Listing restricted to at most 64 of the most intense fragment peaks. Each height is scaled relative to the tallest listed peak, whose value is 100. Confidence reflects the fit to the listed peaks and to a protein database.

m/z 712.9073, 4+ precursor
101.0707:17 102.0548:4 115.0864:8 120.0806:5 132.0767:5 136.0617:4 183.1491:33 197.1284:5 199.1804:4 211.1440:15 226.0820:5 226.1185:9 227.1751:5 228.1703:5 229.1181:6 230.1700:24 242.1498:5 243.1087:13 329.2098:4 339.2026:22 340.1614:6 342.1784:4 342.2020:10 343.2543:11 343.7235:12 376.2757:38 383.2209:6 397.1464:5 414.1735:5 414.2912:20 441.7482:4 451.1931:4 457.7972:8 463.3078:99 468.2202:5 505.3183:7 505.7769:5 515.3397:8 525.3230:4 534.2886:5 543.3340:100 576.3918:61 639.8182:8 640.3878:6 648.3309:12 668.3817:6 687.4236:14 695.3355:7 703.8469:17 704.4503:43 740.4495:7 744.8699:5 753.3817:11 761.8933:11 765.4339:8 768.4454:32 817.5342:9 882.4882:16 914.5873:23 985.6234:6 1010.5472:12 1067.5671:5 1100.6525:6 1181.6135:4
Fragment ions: y(1) +K[+229.1629] = 376.28; y(2) +S = 463.31; y(3) +L = 576.39; y(4) +Q = 704.45; y(5) +I = 817.53; y(6) +P = 914.59; y(6)++ = 457.80; y(7) +A = 985.62; y(8) +D = 1100.65; b(1) +[+229.1629]-L = 343.25; b(2) +A = 414.29; b(3) +E = 543.33; b(4) +P = 640.39; b(5) +Q = 768.45; b(6) +N = 882.49; b(7) +Q = 1010.55; b(8) +G = 1067.57; b(9) +N = 1181.61; y(4)-NH3 = 687.42; y(4)-H2O++ = 343.72; b(3)-H2O = 525.32; a(3) = 515.34; a(5) = 740.45; PI-CO internal = 183.15; LL-CO internal = 199.18; PI internal = 211.14; PQ internal = 226.12; LL internal = 227.18; LD internal = 229.12; IQ internal = 242.15; QN internal = 243.11; PIQ internal = 339.20; PQN internal = 340.16; NQV internal = 342.18; LLD internal = 342.20; NQGN internal = 414.17; PQNQ internal = 468.22; immonium Q = 101.07; immonium E = 102.05; intact tag = 230.17
Sequence: [+229.1629]-LAEPQNQGNNQVLLDAPIQLSK[+229.1629] (prob. 99%)
Formula: C119[13C]8H212N32[15N]2O39
Precursor mass error: +4.9 ppm
Explained intensity: 82%
Backbone bonds with an ion: 17 of 21
Organism: Rattus norvegicus
Residues the ladder does not order: N10-L14

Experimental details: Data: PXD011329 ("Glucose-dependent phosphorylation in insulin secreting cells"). The biological material was derived from Rattus norvegicus. Sample conditions: strain: INS-1E; material: cell lysate; medium: Krebs-Ringer bicarbonate HEPES buffer; extract: TiO2 phosphopeptide-enriched; multiplexed conditions: high glucose 16.7 mM and low glucose 2.5 mM at 5, 30 and 60 min. The peptides result from digestion with trypsin. These spectra were measured on LTQ Orbitrap Elite.